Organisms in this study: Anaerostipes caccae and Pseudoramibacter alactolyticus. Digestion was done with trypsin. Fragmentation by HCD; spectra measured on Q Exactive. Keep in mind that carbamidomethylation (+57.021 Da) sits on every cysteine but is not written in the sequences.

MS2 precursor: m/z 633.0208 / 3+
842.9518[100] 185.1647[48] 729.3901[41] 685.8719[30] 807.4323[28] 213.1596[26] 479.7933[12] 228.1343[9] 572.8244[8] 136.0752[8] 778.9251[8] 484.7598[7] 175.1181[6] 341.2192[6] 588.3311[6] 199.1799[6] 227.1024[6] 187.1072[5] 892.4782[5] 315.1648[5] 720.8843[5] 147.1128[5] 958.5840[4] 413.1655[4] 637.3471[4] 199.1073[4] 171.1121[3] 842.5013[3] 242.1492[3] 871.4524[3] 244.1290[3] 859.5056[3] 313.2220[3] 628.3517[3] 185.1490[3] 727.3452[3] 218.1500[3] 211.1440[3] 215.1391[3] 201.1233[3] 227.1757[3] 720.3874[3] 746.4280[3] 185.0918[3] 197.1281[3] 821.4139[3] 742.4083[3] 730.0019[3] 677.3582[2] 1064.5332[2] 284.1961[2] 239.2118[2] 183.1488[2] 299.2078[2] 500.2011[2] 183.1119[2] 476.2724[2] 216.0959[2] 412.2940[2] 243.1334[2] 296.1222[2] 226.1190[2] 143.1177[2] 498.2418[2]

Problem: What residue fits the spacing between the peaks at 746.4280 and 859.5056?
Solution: The separation is 113.0776, consistent with leucine or isoleucine (L/I) at residue mass 113.0841.

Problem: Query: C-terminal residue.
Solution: Arginine, i.e. R.

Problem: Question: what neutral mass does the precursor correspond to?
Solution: Result 1896.041 Da; calc: (m/z − 1.00728) × 3.

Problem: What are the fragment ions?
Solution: 143.1177 (VA-CO internal), 171.1121 (VA internal), 175.1181 (y1+), 185.0918 (SP internal), 185.1647 (a2+), 187.1072 (VS internal), 197.1281 (LT-H2O internal), 199.1073 (PE-CO internal), 213.1596 (b2+), 215.1391 (LT internal), 226.1190 (GVS-H2O internal), 227.1024 (PE internal), 228.1343 (VAG internal), 244.1290 (GVS internal), 284.1961 (b3+), 313.2220 (a4+), 315.1648 (AGVS internal), 341.2192 (b4+), 413.1655 (PEAD internal), 479.7933 (y9++), 572.8244 (y11++), 628.3517 (y6-NH3+), 637.3471 (y12++), 677.3582 (y13-NH3++), 685.8719 (y13++), 720.3874 (y14-H2O++), 720.8843 (y14-NH3++), 729.3901 (y14++), 746.4280 (y7+), 778.9251 (y15++), 807.4323 (y16++), 842.9518 (y17++), 859.5056 (y8+), 892.4782 (y18++), 958.5840 (y9+)

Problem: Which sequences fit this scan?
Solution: LVAGVSPEADVLTAAATRR [0.99]

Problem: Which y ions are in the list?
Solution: y1, y7, y8, y9, y11, y12, y13, y14, y15, y16, y17 and y18.

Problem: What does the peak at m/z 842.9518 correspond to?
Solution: For m/z 842.9518, the assignment is y17++: the last 17 residues (AGVSPEADVLTAAATRR), charge 2+.

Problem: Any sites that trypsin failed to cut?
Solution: 1 missed, following R18.